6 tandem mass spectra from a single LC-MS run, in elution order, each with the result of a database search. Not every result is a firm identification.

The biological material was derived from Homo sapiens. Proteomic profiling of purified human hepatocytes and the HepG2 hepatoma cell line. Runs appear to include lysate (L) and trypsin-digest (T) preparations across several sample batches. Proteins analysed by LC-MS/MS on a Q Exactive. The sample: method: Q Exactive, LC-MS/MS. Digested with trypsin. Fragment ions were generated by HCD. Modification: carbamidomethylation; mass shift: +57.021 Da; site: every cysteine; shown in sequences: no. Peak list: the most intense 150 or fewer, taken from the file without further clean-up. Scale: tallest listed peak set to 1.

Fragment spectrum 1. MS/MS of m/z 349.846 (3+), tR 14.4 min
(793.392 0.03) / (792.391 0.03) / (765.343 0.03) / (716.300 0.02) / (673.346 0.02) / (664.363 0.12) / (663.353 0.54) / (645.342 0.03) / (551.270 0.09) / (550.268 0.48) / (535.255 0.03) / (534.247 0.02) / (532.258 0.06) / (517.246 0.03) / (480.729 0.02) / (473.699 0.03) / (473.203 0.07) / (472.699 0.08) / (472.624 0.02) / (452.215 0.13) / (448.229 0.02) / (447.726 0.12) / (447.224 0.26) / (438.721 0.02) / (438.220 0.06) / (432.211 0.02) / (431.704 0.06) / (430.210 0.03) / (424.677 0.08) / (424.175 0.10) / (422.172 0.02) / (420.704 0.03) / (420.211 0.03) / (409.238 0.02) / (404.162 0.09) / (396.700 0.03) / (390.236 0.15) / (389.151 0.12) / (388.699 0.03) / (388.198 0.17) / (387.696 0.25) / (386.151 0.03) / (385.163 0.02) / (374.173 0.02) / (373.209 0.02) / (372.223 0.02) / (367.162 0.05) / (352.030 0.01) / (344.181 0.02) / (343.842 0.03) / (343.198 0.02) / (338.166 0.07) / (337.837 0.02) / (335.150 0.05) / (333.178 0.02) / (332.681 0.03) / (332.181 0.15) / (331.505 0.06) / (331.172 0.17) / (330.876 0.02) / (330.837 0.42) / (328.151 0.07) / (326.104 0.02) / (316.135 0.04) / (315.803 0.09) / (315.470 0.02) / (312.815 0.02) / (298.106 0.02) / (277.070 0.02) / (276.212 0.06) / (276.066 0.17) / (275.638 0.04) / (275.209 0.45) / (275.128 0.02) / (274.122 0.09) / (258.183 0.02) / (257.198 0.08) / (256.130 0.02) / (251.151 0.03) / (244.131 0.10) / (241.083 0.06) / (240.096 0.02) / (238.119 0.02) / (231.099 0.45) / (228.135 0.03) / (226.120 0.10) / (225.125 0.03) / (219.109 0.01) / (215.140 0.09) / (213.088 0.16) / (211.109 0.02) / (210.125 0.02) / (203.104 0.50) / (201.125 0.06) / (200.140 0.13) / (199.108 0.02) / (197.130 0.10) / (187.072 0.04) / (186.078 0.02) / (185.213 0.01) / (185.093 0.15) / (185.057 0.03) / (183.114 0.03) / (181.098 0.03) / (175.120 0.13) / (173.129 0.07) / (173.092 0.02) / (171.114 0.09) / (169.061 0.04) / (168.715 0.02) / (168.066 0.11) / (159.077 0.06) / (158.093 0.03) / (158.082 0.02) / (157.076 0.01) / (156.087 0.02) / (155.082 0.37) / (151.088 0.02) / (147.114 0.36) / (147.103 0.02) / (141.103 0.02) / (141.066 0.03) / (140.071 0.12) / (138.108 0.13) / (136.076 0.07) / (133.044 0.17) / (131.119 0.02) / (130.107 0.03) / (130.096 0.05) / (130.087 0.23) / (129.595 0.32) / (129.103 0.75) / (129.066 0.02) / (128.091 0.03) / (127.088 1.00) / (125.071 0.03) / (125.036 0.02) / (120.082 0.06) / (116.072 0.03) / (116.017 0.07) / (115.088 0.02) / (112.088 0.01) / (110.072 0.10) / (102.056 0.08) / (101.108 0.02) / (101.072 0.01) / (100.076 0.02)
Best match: GPTEICDKK
Reliability: confident
Modified residues: only the fixed ones | Share of listed intensity explained: 72%
What each peak is:
101.108: imm(K)
102.056: imm(E)
127.088: a2
128.091: a2 isotope
129.103: y1-H2O
129.595: y2-NH3^2+
130.087: y1-NH3
130.096: y2-NH3^2+ isotope
133.044: imm(C(cam))
138.108: y2^2+
147.114: y1
155.082: b2
156.087: b2 isotope
171.114: int. PT-CO
181.098: int. PT-H2O
199.108: int. PT
203.104: int. TE-CO
213.088: int. TE-H2O
228.135: a3
231.099: int. TE
238.119: b3-H2O
244.131: int. DK
256.130: b3
257.198: y2-H2O
258.183: y2-NH3
274.122: int. IC
275.128: int. IC isotope
275.209: y2
275.638: y4^2+
276.066: int. CD
276.212: y2 isotope
277.070: int. CD isotope
328.151: int. PTE
330.837: y8^3+
331.172: y8^3+ isotope
331.505: y8^3+ 2nd isotope
332.181: y5^2+
332.681: y5^2+ isotope
343.842: precursor-H2O^3+
344.181: int. TEI
367.162: b4-H2O
372.223: y3-H2O
373.209: y3-NH3
387.696: y6-H2O^2+
388.198: y6-H2O^2+ isotope
388.699: y6-H2O^2+ 2nd isotope
389.151: int. ICD
390.236: y3
396.700: y6^2+
404.162: int. CDK
438.220: y7-H2O^2+
438.721: y7-H2O^2+ isotope
447.224: y7^2+
447.726: y7^2+ isotope
448.229: y7^2+ 2nd isotope
517.246: int. ICDK
532.258: y4-H2O
550.268: y4
551.270: y4 isotope
645.342: y5-H2O
663.353: y5
716.300: int. PTEICD
792.391: y6
793.392: y6 isotope

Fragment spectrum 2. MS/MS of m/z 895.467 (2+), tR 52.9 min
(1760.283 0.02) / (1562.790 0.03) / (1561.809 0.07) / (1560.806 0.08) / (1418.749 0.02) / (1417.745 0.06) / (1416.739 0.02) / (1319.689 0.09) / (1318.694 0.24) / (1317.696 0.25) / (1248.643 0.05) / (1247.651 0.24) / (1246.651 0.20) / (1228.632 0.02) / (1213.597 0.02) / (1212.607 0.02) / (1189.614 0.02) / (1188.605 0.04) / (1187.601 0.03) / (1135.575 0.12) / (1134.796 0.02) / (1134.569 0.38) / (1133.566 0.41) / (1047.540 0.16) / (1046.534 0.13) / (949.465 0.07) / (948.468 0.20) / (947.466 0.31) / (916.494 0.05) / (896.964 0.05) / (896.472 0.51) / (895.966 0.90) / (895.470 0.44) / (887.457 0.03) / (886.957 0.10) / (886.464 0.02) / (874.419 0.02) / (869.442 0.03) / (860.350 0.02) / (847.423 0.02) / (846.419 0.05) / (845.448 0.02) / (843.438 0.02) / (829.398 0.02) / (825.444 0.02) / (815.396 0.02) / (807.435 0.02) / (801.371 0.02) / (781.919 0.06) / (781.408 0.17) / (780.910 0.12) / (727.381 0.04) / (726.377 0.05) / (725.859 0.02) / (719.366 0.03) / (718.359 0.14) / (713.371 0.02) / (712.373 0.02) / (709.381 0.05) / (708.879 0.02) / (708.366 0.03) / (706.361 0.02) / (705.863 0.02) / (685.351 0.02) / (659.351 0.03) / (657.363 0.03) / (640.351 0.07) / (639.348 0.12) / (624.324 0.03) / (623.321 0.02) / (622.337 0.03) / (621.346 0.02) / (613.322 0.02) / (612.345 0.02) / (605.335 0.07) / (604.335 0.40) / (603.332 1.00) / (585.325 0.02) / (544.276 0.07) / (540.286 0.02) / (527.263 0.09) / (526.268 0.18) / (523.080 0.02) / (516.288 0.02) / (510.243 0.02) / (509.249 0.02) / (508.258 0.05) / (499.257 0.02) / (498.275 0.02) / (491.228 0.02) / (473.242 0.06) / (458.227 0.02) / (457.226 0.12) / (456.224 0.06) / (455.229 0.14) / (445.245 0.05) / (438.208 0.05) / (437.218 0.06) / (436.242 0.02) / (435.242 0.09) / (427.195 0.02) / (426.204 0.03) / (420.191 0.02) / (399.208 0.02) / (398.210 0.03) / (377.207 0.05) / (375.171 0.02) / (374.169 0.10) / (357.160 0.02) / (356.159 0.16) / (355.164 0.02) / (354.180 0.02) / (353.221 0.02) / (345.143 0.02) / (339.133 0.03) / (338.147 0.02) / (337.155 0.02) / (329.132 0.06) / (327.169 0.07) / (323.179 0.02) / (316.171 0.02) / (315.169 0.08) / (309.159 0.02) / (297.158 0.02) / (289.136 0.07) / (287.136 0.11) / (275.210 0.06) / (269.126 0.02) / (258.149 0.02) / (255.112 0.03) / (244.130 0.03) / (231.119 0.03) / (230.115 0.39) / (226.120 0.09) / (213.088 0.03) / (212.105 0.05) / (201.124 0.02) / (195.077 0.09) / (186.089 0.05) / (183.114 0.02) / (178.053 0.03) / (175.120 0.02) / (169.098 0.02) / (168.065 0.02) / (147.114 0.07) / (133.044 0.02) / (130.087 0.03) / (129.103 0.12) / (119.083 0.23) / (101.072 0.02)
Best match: TQGSVALSVTQDPACKK
Reliability: confident
Modified residues: only the fixed ones | Share of listed intensity explained: 81%
What each peak is:
101.072: imm(Q)
129.103: y1-H2O
130.087: y1-NH3
133.044: imm(C(cam))
147.114: y1
169.098: int. PA
183.114: int. LS-H2O
186.089: int. QG
201.124: int. LS
212.105: b2-H2O
213.088: b2-NH3
226.120: int. GSV-H2O
230.115: b2
231.119: b2 isotope
244.130: int. GSV
269.126: b3-H2O
275.210: y2
287.136: b3
289.136: int. CK
315.169: int. GSVA
316.171: int. GSVA isotope
329.132: int. PAC
345.143: int. TQD
356.159: b4-H2O
357.160: b4-H2O isotope
374.169: b4
375.171: b4 isotope
435.242: y3
436.242: y3 isotope
445.245: a5
455.229: b5-H2O
457.226: int. PACK
458.227: int. PACK isotope
473.242: b5
526.268: b6-H2O
544.276: b6
603.332: y5
604.335: y5 isotope
605.335: y5 2nd isotope
639.348: b7-H2O
640.351: b7-H2O isotope
657.363: b7
659.351: y12^2+
708.879: y13^2+
718.359: y6
719.366: y6 isotope
726.377: b8-H2O
727.381: b8-H2O isotope
780.910: y15^2+
781.408: y15^2+ isotope
825.444: b9-H2O
829.398: y7-NH3
846.419: y7
847.423: y7 isotope
886.464: precursor-H2O^2+
886.957: precursor-NH3^2+
887.457: precursor-NH3^2+ isotope
895.470: precursor^2+
895.966: precursor^2+ isotope
896.472: precursor^2+ 2nd isotope
947.466: y8
948.468: y8 isotope
949.465: y8 2nd isotope
1046.534: y9
1047.540: y9 isotope
1133.566: y10
1134.569: y10 isotope
1135.575: y10 2nd isotope
1187.601: b12
1228.632: y11-H2O
1246.651: y11
1247.651: y11 isotope
1317.696: y12
1318.694: y12 isotope
1319.689: y12 2nd isotope
1560.806: y15
1561.809: y15 isotope

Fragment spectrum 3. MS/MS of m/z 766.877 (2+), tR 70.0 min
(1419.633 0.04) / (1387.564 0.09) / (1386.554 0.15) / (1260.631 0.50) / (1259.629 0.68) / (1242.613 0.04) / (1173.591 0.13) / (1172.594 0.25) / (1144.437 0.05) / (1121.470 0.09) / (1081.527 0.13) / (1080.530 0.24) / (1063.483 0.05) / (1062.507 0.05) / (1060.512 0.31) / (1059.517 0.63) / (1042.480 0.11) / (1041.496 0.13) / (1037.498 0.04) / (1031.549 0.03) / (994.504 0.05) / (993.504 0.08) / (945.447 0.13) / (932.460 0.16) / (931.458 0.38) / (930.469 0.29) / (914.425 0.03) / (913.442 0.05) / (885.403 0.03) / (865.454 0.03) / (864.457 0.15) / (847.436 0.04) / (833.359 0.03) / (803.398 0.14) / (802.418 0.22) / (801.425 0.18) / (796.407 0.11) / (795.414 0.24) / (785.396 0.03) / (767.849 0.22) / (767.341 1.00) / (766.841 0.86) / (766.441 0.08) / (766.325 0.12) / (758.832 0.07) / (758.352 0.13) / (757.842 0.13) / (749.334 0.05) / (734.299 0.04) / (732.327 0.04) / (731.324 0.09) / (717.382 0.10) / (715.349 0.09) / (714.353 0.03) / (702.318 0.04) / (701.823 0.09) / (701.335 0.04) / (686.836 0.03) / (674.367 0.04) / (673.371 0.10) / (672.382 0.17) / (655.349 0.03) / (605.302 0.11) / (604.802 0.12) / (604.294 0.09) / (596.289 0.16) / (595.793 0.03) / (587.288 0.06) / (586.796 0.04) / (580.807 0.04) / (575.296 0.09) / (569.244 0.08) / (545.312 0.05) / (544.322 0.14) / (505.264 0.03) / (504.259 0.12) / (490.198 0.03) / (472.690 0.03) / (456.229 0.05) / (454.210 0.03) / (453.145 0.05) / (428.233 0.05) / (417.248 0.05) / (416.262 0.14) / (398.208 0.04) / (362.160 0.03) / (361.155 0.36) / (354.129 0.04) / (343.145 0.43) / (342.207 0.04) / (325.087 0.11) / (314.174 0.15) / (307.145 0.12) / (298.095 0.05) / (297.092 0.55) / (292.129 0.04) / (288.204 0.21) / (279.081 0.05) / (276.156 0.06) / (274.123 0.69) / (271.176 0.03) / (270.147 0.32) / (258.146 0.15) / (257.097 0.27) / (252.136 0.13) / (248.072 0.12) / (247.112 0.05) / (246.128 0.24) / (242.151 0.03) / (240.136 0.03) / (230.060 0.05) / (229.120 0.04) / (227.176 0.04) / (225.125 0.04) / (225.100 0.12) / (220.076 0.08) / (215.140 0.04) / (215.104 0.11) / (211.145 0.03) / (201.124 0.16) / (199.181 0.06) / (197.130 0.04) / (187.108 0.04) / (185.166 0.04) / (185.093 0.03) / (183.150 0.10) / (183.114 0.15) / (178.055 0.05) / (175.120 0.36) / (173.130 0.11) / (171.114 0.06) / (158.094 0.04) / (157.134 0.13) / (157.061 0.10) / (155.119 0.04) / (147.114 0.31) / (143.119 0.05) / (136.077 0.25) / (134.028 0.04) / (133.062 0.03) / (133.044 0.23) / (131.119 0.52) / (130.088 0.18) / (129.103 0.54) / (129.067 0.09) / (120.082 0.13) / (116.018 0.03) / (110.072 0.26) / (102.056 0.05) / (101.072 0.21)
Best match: ICSLQ(+0.98)EEQQQLR
Reliability: possible
Next best: ICSLQEEQ(+0.98)QQLR (unlikely); ICSLQEEQQQ(+0.98)LR (unlikely); ICSLQEEQQ(+0.98)QLR (unlikely)
Localization is not certain.
What each peak is (first sequence):
101.072: imm(Q)
102.056: imm(E)
133.044: imm(C(cam))
158.094: y1-NH3
175.120: y1
246.128: a2
271.176: y2-NH3
274.123: b2
288.204: y2
343.145: b3-H2O
361.155: b3
362.160: b3 isotope
416.262: y3
456.229: b4-H2O
490.198: int. CSLQ(+0.98)
544.322: y4
586.796: y9^2+
655.349: y5-NH3
672.382: y5
701.335: y11-H2O^2+
701.823: y11-NH3^2+
702.318: y11-NH3^2+ isotope
801.425: y6
913.442: y7-NH3
930.469: y7
1041.496: y8-H2O
1042.480: y8-NH3
1059.517: y8
1060.512: y8 isotope
1172.594: y9
1173.591: y9 isotope
1242.613: y10-NH3
1259.629: y10
1260.631: y10 isotope

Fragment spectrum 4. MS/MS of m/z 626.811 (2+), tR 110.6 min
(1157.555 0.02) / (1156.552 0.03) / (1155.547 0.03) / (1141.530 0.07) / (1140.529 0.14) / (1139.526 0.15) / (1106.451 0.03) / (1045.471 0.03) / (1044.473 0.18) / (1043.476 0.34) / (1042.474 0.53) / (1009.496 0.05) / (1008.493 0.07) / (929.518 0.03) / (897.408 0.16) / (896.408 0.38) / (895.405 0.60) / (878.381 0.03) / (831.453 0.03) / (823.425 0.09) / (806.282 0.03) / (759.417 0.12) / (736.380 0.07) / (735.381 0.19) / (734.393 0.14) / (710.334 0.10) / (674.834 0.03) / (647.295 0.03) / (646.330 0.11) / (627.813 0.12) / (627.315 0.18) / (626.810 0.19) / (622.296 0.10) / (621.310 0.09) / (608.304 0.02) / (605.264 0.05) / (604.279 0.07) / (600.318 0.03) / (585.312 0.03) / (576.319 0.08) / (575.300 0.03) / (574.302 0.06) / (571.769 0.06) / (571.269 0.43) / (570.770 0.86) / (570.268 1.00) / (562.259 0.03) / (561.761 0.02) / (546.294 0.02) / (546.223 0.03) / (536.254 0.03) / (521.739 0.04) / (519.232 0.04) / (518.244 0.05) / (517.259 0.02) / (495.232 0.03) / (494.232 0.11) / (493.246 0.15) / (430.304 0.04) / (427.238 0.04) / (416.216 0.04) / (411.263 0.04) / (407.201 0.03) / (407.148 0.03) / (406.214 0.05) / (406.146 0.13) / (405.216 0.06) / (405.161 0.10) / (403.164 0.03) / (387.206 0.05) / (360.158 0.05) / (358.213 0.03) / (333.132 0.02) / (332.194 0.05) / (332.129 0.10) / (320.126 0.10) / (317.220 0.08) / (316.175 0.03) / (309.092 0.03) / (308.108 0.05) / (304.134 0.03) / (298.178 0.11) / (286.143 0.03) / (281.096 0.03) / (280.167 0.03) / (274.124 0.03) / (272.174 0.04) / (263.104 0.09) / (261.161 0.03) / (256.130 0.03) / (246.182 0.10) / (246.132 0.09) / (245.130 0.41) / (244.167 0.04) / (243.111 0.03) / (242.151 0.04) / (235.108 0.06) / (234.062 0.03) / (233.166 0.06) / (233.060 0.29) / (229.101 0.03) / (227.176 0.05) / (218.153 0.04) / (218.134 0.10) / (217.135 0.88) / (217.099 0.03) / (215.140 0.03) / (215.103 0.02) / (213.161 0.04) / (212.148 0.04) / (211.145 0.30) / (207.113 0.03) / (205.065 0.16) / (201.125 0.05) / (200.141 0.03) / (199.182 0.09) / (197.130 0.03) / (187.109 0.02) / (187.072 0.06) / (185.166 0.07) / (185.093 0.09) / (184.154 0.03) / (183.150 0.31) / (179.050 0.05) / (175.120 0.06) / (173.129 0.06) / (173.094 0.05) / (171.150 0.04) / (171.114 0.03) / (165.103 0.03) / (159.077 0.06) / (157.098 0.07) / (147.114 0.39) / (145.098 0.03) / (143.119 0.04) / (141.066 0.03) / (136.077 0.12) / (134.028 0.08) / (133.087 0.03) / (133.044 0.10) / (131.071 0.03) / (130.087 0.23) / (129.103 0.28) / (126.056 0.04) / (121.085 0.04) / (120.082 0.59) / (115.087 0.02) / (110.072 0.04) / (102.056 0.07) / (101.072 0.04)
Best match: IPFCLQ(+0.98)SCVK
Reliability: confident
Modified residues: deamidation on Q6 | Share of listed intensity explained: 65%
What each peak is:
120.082: imm(F)
121.085: imm(F) isotope
129.103: y1-H2O
130.087: y1-NH3
133.044: imm(C(cam))
147.114: y1
183.150: a2
184.154: a2 isotope
211.145: b2
212.148: b2 isotope
217.135: int. PF-CO
245.130: int. PF
246.132: int. PF isotope
246.182: y2
274.124: int. CL
308.108: int. FC
358.213: b3
403.164: int. CLQ(+0.98)
405.161: int. PFC
406.214: y3
493.246: y4
518.244: b4
521.739: y8^2+
570.268: y9^2+
570.770: y9^2+ isotope
571.269: y9^2+ 2nd isotope
571.769: y9^2+ 3rd isotope
604.279: y5-H2O
605.264: y5-NH3
622.296: y5
626.810: precursor^2+
627.315: precursor^2+ isotope
627.813: precursor^2+ 2nd isotope
735.381: y6
736.380: y6 isotope
878.381: y7-NH3
895.405: y7
896.408: y7 isotope
897.408: y7 2nd isotope
1042.474: y8
1043.476: y8 isotope
1044.473: y8 2nd isotope
1045.471: y8 3rd isotope
1139.526: y9
1140.529: y9 isotope
1141.530: y9 2nd isotope

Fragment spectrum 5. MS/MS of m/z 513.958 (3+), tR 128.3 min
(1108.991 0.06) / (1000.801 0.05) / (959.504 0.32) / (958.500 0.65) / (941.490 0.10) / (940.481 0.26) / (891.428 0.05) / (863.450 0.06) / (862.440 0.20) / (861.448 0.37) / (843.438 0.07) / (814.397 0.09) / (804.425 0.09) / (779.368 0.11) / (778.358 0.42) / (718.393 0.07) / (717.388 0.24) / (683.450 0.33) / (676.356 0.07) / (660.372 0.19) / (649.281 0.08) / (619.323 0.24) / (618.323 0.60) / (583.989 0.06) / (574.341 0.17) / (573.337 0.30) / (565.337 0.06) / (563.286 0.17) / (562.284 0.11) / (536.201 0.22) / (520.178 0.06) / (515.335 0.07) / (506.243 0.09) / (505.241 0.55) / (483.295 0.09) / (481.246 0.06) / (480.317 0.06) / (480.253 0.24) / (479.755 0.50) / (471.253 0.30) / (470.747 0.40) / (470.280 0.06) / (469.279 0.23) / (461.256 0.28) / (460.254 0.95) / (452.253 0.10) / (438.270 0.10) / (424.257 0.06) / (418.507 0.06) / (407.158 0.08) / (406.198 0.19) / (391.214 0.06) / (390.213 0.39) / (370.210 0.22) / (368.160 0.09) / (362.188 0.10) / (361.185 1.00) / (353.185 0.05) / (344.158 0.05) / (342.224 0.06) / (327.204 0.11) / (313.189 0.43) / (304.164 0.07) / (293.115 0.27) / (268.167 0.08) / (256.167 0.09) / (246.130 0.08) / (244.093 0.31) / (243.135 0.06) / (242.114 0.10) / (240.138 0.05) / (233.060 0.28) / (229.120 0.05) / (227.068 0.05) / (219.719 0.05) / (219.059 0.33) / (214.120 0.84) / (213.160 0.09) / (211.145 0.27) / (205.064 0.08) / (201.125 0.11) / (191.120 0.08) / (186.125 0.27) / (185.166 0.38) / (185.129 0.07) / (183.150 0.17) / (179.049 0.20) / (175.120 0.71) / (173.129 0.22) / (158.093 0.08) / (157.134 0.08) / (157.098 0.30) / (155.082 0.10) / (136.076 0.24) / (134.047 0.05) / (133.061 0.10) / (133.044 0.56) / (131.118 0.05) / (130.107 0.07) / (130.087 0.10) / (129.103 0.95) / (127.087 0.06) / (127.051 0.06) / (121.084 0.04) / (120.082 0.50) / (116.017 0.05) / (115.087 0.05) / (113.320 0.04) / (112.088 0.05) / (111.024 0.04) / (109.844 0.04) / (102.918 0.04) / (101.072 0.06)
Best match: GVVNVLPGSGSLVGQ(+0.98)R
Reliability: confident
Modified residues: deamidation on Q15 | Share of listed intensity explained: 59%
What each peak is:
112.088: imm(R-NH3)
127.087: int. PG-CO
129.103: a2
130.107: a2 isotope
155.082: int. PG
157.098: b2
158.093: y1-NH3
173.129: int. SL-CO
175.120: y1
183.150: int. LP-CO
185.166: int. VL-CO
186.125: int. VN-CO
201.125: int. SL
211.145: int. LP
213.160: int. VL
214.120: int. VN
242.114: int. PGS
256.167: b3
268.167: int. LPG
304.164: y2
313.189: int. VVN
327.204: int. NVL
344.158: y3-NH3
353.185: b4-NH3
361.185: y3
362.188: y3 isotope
370.210: b4
424.257: int. NVLP
452.253: b5-NH3
460.254: y4
461.256: y4 isotope
469.279: b5
470.280: b5 isotope
470.747: y10-H2O^2+
471.253: y10-H2O^2+ isotope
479.755: y10^2+
480.253: y10^2+ isotope
565.337: b6-NH3
573.337: y5
574.341: y5 isotope
660.372: y6
717.388: y7
718.393: y7 isotope
804.425: y8
843.438: y9-H2O
861.448: y9
940.481: y10-H2O
941.490: y10-H2O isotope
958.500: y10
959.504: y10 isotope

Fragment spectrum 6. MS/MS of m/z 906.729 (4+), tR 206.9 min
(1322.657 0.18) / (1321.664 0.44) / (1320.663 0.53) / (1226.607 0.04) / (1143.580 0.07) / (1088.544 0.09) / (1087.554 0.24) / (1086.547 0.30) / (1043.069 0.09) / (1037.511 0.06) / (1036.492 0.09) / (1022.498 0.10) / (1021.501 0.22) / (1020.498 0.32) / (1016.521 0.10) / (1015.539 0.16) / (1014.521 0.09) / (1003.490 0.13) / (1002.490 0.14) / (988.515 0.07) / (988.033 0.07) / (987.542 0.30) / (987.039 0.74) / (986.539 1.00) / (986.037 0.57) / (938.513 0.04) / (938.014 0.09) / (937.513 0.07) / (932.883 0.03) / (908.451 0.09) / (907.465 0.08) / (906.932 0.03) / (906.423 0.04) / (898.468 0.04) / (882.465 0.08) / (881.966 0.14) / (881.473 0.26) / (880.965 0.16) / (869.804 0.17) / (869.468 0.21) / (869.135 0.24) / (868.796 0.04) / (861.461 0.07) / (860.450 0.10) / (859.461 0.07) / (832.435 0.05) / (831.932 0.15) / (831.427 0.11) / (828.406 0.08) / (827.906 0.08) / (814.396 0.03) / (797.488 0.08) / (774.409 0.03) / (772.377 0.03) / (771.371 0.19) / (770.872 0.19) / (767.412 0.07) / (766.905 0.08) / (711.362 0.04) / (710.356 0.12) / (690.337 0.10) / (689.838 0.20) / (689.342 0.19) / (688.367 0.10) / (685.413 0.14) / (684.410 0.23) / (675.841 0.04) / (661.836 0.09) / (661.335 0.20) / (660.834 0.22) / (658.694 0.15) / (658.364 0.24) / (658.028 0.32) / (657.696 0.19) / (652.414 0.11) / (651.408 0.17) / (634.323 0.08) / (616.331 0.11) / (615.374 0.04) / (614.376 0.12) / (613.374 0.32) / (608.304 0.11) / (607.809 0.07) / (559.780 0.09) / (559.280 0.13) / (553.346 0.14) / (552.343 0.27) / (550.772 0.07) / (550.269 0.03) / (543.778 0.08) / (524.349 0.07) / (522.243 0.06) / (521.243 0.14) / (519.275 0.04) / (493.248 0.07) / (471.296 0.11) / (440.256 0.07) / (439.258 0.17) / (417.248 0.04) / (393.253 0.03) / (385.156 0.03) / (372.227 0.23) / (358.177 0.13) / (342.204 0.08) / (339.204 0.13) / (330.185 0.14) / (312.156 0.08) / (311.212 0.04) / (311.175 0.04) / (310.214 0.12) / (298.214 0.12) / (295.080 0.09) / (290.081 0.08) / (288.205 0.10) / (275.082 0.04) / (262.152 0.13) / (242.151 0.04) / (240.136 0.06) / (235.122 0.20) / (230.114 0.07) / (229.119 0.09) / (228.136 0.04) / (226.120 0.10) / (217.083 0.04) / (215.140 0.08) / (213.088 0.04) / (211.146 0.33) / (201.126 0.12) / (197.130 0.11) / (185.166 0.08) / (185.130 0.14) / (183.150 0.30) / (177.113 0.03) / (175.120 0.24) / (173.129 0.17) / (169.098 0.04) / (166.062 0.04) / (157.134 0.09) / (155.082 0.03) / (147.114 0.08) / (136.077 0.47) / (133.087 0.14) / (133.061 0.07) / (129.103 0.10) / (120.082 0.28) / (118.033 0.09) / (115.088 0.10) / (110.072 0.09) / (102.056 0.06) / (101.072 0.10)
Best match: Q(+0.98)CIVAHPVNPPYYIPLVELVPHPETAPTTVDR
Reliability: probable
Modified residues: deamidation on Q1 | Share of listed intensity explained: 59%
What each peak is:
102.056: a1
110.072: imm(H)
136.077: imm(Y)
175.120: y1
290.081: b2
310.214: int. PLV
311.175: int. PVN
342.204: int. LVE
358.177: int. PPY
385.156: b3-H2O
439.258: int. PLVE
521.243: int. PPYY
522.243: int. PPYY isotope
543.778: y10^2+
550.269: b10-H2O^2+
550.772: b10-NH3^2+
552.343: int. PLVEL
553.346: int. PLVEL isotope
559.280: b10^2+
559.780: b10^2+ isotope
607.809: b11^2+
634.323: int. PPYYI
651.408: int. PLVELV
652.414: int. PLVELV isotope
657.696: y18^3+
658.028: y18^3+ isotope
658.364: y18^3+ 2nd isotope
658.694: y18^3+ 3rd isotope
660.834: y12^2+
661.335: y12^2+ isotope
661.836: y12^2+ 2nd isotope
688.367: y6
689.342: b12^2+
689.838: b12^2+ isotope
690.337: b12^2+ 2nd isotope
766.905: y14^2+
767.412: y14^2+ isotope
770.872: b13^2+
771.371: b13^2+ isotope
831.427: y15^2+
831.932: y15^2+ isotope
832.435: y15^2+ 2nd isotope
860.450: y8
861.461: y8 isotope
868.796: y23^3+
880.965: y16^2+
881.473: y16^2+ isotope
881.966: y16^2+ 2nd isotope
882.465: y16^2+ 3rd isotope
937.513: y17^2+
938.014: y17^2+ isotope
938.513: y17^2+ 2nd isotope
986.037: y18^2+
986.539: y18^2+ isotope
987.039: y18^2+ 2nd isotope
987.542: y18^2+ 3rd isotope
1002.490: b9-H2O
1003.490: b9-H2O isotope
1020.498: b9
1021.501: b9 isotope
1022.498: b9 2nd isotope
1086.547: y10
1087.554: y10 isotope
1320.663: y12
1321.664: y12 isotope
1322.657: y12 2nd isotope